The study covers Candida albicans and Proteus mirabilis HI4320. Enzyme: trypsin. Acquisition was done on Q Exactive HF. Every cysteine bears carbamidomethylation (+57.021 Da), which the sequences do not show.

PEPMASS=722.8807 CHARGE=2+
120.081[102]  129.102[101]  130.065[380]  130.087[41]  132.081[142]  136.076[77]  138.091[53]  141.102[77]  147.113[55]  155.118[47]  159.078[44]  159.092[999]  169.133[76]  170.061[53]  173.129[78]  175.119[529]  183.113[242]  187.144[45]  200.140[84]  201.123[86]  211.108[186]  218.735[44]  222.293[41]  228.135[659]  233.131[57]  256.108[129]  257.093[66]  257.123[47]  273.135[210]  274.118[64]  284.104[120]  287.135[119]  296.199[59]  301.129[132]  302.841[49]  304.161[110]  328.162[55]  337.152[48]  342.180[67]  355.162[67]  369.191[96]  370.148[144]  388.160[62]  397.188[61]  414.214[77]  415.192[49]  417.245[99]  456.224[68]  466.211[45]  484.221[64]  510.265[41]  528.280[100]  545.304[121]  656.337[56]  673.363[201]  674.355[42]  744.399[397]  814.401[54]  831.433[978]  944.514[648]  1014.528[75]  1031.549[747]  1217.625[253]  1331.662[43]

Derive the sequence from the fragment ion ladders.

Since the precursor at m/z 722.8807 has charge 2+, its neutral mass is 1443.747 Da.

y series, read from the C-terminus, starting from water plus a proton (19.018):
y1 175.119: +156.101 = R
y2 304.161: +129.042 = E
y3 417.245: +113.084 = L/I
y4 545.304: +128.059 = Q
y5 673.363: +128.059 = Q
y6 744.399: +71.036 = A
y7 831.433: +87.034 = S
y8 944.514: +113.081 = L/I
y9 1031.549: +87.035 = S
y10 1217.625: +186.076 = W
y11 1331.662: +114.037 = N
Remaining mass between the last y ion and MH+: 113.09 = L/I

For the b series, read from the N-terminus and start from a proton (1.007):
b2 228.135: +227.128 = possibly A + R, or L/I + N, or Q + V (order not shown)
b3 414.214: +186.079 = W

Peptide match INWSLSAQQIER; calc. mass 1443.747 Da. Note that the steps do not separate L from I.

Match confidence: 99%
Fragment ions:
int(SA) 159.08
imm(W) 159.09
int(SL-CO) 173.13
y1 175.12
int(SL-H2O) 183.11
a2 200.14
int(SL) 201.12
b2-NH3 211.11
b2 228.14
int(WS-H2O) 256.11
int(QQ) 257.12
int(NW-CO) 273.14
int(WS) 274.12
y2-NH3 287.14
int(NW) 301.13
y2 304.16
int(AQQ) 328.16
int(NWS-H2O) 370.15
int(NWS) 388.16
b3-NH3 397.19
b3 414.21
int(SAQQ) 415.19
y3 417.25
b4-NH3 484.22
y4-NH3 528.28
y4 545.30
y5-NH3 656.34
y5 673.36
y6 744.40
y7-NH3 814.40
y7 831.43
y8 944.51
y9-NH3 1014.53
y9 1031.55
y10 1217.63
y11 1331.66